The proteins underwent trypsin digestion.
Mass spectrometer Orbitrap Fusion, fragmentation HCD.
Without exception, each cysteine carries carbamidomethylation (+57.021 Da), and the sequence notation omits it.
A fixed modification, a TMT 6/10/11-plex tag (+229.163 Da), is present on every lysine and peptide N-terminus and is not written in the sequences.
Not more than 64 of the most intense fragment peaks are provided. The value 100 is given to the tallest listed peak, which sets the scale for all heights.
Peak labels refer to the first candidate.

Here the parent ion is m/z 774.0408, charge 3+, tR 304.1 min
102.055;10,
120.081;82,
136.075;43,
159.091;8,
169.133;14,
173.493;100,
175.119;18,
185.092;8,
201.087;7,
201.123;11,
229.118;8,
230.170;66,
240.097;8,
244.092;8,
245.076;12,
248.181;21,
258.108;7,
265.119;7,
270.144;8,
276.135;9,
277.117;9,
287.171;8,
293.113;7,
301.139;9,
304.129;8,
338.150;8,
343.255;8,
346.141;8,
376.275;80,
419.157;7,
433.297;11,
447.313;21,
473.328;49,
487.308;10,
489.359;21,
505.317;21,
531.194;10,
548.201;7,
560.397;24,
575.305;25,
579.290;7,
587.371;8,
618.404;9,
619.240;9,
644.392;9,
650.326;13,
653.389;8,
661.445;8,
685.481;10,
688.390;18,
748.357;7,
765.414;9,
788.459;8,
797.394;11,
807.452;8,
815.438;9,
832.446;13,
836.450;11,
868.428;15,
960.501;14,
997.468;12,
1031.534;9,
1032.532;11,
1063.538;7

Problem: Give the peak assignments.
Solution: 175.119 y1 +R, 579.290 y4 +EFQ, 650.326 y5 +A, 797.394 y6 +F, 868.428 y7 +A, 997.468 y8 +E, 575.305 b3 +MVD, 688.390 b4 +L, 832.446 b6 +SG, 960.501 b7 +Q, 1031.534 b8 +A, 102.055 immonium E, 120.081 immonium F, 136.075 immonium Y, 230.170 tag ion, 1032.532 b8+i

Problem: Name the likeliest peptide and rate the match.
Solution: MVDLSGQAYEEAFAEFQR
Confidence: very high

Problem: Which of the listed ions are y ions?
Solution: y1, y4, y5, y6, y7 and y8.

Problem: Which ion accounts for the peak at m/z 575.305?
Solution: The ion b3 gives the peak at m/z 575.305; it corresponds to the first 3 residues (MVD), charge 1+.

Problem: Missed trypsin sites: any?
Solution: No.